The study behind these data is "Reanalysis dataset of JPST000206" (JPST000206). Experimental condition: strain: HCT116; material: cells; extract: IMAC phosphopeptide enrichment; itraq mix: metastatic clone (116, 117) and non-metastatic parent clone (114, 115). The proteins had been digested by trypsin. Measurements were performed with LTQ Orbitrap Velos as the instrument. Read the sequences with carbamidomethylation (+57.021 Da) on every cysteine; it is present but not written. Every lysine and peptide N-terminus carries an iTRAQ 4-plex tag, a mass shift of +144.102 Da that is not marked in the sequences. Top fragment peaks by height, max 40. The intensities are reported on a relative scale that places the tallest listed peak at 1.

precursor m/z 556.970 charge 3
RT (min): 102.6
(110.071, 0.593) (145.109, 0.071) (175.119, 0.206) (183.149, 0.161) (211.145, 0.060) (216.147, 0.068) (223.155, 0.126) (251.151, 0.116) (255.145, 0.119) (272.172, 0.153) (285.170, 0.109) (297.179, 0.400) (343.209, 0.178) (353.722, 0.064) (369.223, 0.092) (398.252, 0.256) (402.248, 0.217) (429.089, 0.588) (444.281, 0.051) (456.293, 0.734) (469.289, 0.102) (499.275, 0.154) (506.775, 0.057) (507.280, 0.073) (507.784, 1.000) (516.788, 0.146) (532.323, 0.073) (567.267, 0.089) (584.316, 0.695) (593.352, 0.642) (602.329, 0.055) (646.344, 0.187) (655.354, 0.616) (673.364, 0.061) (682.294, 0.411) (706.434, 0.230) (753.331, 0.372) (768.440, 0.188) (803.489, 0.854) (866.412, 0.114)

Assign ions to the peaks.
{"803.489": "y7", "456.293": "y4", "584.316": "b5-H3PO4", "593.352": "y5", "655.354": "b6-H3PO4", "110.071": "immonium H", "682.294": "b5", "297.179": "y5++", "753.331": "b6", "398.252": "b3-H3PO4", "706.434": "y6", "402.248": "y7++", "175.119": "y1", "768.440": "b7-H3PO4", "343.209": "y3", "183.149": "internal LP-CO", "272.172": "y2", "223.155": "internal LH-CO", "255.145": "y2-NH3", "251.151": "internal LH", "866.412": "b7", "285.170": "b2-H3PO4", "469.289": "b4-H3PO4", "567.267": "b4", "532.323": "internal PLHIA", "145.109": "tag ion", "216.147": "b1", "353.722": "y6++", "211.145": "internal LP"}

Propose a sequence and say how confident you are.
AS(ph)LADALPLHIAPR
Match confidence: firm

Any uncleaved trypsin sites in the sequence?
None.